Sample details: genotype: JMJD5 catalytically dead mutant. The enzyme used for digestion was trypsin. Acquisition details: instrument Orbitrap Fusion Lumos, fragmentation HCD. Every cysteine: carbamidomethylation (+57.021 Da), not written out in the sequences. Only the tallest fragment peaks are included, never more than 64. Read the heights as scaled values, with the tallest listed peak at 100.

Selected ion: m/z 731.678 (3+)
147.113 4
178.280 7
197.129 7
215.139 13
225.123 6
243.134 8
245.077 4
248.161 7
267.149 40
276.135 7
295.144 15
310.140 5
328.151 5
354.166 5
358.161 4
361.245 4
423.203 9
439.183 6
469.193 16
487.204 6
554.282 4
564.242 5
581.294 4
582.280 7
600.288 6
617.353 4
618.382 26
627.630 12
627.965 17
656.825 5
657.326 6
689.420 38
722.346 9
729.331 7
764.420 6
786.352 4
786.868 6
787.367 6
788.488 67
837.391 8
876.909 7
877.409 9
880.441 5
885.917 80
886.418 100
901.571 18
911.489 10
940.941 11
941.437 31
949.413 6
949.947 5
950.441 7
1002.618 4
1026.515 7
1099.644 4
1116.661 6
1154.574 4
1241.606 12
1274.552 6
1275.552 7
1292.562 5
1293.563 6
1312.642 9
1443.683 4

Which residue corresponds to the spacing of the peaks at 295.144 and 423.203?
It works out to 128.059, which fits glutamine (Q) (residue mass 128.059).

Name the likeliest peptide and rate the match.
* FFQPTEMASQDFFQRWK (very strong)

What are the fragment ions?
  886.418 y14 2+ iso1
  885.917 y14 2+
  267.149 a2
  941.437 y15-NH3 2+
  295.144 b2
  1241.606 y9
  940.941 y15-H2O 2+
  911.489 y6
  423.203 b3
  722.346 y11 2+
  877.409 y14-NH3 2+
  1312.642 y10
  837.391 y13 2+
  950.441 y15 2+ iso1
  1026.515 y7
  876.909 y14-H2O 2+
  657.326 y10 2+ iso1
  787.367 y12 2+ iso1
  764.420 y5
  786.868 y12 2+
  656.825 y10 2+
  310.140 int(PTE-H2O)
  949.947 y15 2+
  328.151 int(PTE)
  1443.683 y11
  1154.574 y8
  617.353 y4
  147.113 y1
Probable second peptide in the scan: ELEDLEGYQNTIVAGSLITK, 3+, precursor 731.71. Ions: b2 243.134, y2 248.161, y3 361.245, b4 487.204, b5 600.288, y6 618.382, y7 689.420, b6 729.331, b7 786.352, y8 788.488, y9 901.571, b8 949.413, y10 1002.618, y11 1116.661, b11 1292.562